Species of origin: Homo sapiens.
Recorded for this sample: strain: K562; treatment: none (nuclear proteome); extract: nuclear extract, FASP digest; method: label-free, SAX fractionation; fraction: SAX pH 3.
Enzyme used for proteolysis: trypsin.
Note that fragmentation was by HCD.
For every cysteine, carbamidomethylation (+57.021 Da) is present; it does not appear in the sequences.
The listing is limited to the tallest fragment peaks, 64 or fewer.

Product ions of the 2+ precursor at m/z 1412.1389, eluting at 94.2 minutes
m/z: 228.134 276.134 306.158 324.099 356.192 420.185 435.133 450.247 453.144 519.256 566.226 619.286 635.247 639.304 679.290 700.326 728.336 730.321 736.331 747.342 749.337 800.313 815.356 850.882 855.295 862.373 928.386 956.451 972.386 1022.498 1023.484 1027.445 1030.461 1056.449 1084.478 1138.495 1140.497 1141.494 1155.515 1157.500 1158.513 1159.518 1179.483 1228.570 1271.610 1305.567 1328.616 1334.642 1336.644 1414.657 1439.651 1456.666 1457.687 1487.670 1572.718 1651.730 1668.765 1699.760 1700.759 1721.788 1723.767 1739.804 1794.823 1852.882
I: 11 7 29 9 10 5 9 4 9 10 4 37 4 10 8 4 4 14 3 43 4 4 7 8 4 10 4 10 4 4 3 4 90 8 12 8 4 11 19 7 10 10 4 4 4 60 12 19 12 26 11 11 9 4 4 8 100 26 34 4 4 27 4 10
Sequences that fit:
* VQQYCYELAPDQGLQPADQPTDMR: secure, 99%
Molecular formula: C120H183N33O42S2
Theoretical neutral mass: 2822.2640 Da
Matched intensity: 65%
Bonds covered: 16 of 23
Observed mass: 2822.263 Da
Ions assigned: 228.13 = b2, 306.16 = y2, 324.10 = int(YC), 356.19 = b3, 420.19 = int(QQY), 435.13 = int(CYE-H2O), 453.14 = int(CYE), 519.26 = b4, 566.23 = int(CYEL), 619.29 = y5, 639.30 = int(PDQGLQ), 679.29 = b5, 730.32 = y6-NH3, 747.34 = y6, 862.37 = y7, 1030.46 = y9, 1084.48 = b8, 1138.50 = b9-NH3, 1140.50 = y10-H2O, 1141.49 = y10-NH3, 1155.52 = b9, 1158.51 = y10, 1159.52 = y10 13C, 1271.61 = y11, 1328.62 = y12, 1439.65 = y13-NH3, 1456.67 = y13, 1651.73 = y15-NH3, 1668.77 = y15, 1721.79 = y16-H2O, 1739.80 = y16, 1852.88 = y17